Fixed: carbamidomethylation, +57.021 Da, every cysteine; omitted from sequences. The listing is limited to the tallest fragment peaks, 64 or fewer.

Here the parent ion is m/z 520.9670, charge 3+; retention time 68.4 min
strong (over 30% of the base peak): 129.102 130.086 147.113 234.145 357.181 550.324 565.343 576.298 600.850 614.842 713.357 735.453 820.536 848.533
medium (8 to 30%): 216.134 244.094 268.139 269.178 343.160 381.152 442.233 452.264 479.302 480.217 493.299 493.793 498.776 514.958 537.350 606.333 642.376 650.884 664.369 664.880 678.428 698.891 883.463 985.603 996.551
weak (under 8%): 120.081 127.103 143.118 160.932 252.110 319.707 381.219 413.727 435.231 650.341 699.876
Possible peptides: unknown

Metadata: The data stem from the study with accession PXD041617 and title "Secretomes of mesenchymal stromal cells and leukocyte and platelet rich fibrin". Origin (species): Homo sapiens. Conditioned media (48 h supplement-free culture or L-PRF), 3 kDa ultrafiltration, BCA assay, 10 µg protein trypsin digested; 0.5 µg peptides on Ultimate 3000 nano-LC with Orbitrap Exploris 480, label-free quantitation. Recorded for this sample: material: L-PRF conditioned medium; extract: conditioned medium, 3 kDa ultrafiltration. The sample was digested using trypsin. The fragments were produced by HCD.